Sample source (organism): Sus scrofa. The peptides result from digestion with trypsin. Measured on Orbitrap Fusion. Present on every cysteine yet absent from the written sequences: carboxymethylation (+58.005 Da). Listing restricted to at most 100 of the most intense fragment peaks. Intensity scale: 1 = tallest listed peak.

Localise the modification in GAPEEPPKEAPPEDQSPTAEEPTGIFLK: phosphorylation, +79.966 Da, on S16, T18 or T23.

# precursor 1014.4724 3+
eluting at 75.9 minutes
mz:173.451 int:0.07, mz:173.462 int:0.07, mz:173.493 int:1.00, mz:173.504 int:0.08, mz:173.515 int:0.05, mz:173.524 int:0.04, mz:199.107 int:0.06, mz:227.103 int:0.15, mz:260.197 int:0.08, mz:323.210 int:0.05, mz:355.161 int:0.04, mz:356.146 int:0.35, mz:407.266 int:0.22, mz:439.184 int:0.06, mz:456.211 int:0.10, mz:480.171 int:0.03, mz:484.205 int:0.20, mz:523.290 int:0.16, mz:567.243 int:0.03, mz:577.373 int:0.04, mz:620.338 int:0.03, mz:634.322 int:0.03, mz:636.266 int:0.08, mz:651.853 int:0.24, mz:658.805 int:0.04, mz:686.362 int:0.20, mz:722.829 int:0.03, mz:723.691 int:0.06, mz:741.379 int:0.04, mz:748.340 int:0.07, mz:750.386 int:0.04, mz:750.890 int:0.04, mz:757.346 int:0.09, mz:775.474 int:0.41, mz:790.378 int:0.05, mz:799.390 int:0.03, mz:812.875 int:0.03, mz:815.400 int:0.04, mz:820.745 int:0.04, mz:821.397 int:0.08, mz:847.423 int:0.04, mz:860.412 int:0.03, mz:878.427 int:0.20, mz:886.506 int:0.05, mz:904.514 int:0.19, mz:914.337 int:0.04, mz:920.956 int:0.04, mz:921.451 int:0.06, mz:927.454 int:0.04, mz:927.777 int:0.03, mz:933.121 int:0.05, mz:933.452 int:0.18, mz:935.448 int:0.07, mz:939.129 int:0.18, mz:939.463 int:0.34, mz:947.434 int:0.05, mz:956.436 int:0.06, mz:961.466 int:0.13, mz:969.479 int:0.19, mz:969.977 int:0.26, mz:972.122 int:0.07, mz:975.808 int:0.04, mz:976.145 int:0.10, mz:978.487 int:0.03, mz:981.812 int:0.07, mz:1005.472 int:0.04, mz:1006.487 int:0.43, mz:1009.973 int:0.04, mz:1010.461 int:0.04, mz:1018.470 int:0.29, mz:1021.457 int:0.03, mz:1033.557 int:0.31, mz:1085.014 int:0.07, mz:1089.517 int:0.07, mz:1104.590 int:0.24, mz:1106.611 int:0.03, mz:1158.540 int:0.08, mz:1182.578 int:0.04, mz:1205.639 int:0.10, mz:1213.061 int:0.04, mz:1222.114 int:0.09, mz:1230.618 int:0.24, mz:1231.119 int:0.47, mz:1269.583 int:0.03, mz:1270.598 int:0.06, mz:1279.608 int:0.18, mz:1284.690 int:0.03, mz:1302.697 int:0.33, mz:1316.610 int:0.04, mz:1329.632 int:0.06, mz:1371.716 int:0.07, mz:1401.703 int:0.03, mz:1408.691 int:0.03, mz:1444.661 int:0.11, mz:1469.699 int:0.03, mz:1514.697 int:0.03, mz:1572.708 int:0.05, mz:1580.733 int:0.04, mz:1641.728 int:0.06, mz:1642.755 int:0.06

The modification sits at S16, so the peptide is GAPEEPPKEAPPEDQS[Phospho]PTAEEPTGIFLK. The evidence from y12²⁺ at 651.853, y11 at 1205.639 and y12 at 1302.697 fits S16 and not T18. S16 fits y7 at 775.474, y9 at 1033.557 and y12 at 1302.697; the alternative, T23, fails to.

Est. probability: 99%
Fragment assignments:
1231.12	y23-H3PO4²⁺ 13C
1006.49	b10
775.47	y7
356.15	internal-PEE
1302.70	y12
1033.56	y9
1018.47	y18²⁺
969.98	y18-H3PO4²⁺ 13C
1230.62	y23-H3PO4²⁺
651.85	y12²⁺
1104.59	y10
407.27	y3
484.21	b5
686.36	y13-H3PO4²⁺
969.48	y18-H3PO4²⁺
904.51	y8
1279.61	y23²⁺
523.29	internal-PPKEA
227.10	internal-PE
1444.66	b14
456.21	a5
1205.64	y11
260.20	y2
1371.72	y13-H3PO4
981.81	precursor-H3PO4³⁺
935.45	b9
439.18	internal-PPED
1329.63	b13
921.45	y17-H3PO4²⁺ 13C
1641.73	b16-H3PO4
199.11	internal-PT
1270.60	y23-H2O²⁺
323.21	internal-PPK
790.38	y14-H2O²⁺
1572.71	b15
886.51	y8-H2O
577.37	y5
1182.58	b12-H2O
750.89	y14-H3PO4²⁺ 13C
920.96	y17-H3PO4²⁺
1580.73	y14-NH3
750.39	y14-H3PO4²⁺
355.16	b4
1469.70	y13
620.34	internal-PPKEAP
978.49	a10
722.83	b14²⁺
1284.69	y12-H2O
799.39	y14²⁺
567.24	internal-PPEDQ